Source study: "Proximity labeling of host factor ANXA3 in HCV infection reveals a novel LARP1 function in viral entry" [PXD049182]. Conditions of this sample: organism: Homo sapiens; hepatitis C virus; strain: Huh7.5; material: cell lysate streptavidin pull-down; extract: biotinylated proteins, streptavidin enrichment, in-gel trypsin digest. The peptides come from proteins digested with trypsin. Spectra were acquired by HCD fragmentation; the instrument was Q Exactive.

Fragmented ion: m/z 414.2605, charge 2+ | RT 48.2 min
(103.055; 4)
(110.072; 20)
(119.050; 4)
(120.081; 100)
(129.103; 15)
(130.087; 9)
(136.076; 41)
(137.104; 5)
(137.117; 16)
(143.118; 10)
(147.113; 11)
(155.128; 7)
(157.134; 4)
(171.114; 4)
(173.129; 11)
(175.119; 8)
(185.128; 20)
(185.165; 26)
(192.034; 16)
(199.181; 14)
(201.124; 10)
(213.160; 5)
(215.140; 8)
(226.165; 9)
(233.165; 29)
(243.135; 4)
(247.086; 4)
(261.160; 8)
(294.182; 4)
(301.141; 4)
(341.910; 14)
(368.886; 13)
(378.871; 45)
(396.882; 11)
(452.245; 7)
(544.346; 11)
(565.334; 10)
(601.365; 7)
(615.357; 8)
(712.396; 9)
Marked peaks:
mz,ion
155.128,y1+
226.165,y2+
615.357,y5+
213.160,b2+
137.117,y1-H2O+
185.165,a2+
120.081,Imm-F
Suggested sequence: VLEFLAK(+8)
Reliability: speculative
Neutral mass: 826.506 Da